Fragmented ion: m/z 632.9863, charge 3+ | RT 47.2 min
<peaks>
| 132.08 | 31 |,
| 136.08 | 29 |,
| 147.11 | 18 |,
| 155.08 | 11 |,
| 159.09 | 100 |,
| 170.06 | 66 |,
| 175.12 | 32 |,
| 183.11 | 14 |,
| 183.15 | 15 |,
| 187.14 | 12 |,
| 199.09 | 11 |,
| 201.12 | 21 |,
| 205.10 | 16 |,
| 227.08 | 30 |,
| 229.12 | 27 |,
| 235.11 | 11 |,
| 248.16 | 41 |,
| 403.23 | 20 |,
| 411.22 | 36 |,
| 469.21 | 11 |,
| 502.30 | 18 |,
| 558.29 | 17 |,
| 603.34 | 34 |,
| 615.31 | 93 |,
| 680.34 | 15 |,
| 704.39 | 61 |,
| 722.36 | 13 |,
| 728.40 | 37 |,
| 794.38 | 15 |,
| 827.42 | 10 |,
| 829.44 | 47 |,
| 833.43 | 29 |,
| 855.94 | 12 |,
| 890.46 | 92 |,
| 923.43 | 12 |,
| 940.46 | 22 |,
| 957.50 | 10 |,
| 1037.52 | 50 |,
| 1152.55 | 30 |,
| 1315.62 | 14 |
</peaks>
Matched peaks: 136.08 immonium Y | 147.11 y1 | 155.08 int(GP) | 159.09 immonium W | 205.10 int(GF) | 248.16 y2 | 411.22 y3 | 469.21 int(GFYT) | 558.29 y4 | 615.31 y5 | 680.34 b6-NH3 | 722.36 y12++ | 728.40 y6 | 794.38 b7-NH3 | 829.44 y7 | 855.94 y15++ | 923.43 b8-NH3 | 957.50 y8 | 1315.62 y11
Candidates, best first: {"WGPLKDNEQTIGFYTK": 0.99}
Modifications: none | Bonds covered: 11 of 15 | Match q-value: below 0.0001 | From protein: mitogen-activated protein kinase kinase kinase (MAP3K5, A0A8C0M897) | Residues: 762-777 | Species: Canis lupus | Measured neutral mass: 1895.937 Da
Looks chimeric with: LDFGETTVLDR (2+, m/z 633.32): 175.12 y1 | 229.12 b2 | 403.23 y3 | 502.30 y4 | 603.34 y5 | 704.39 y6 | 833.43 y7 | 890.46 y8 | 1037.52 y9 | 1152.55 y10

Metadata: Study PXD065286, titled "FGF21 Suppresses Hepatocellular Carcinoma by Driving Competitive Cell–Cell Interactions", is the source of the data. Sample source (organism): Canis lupus familiaris. The sample: strain: MDCK; material: cells; genotype: FLAG-tagged ASK1 stable expression with tetracycline-inducible Scrib shRNA; extract: biotin switch, anti-FLAG immunoprecipitation of ASK1, trypsin digest. Digestion protease: trypsin. Analysis was carried out on Q Exactive.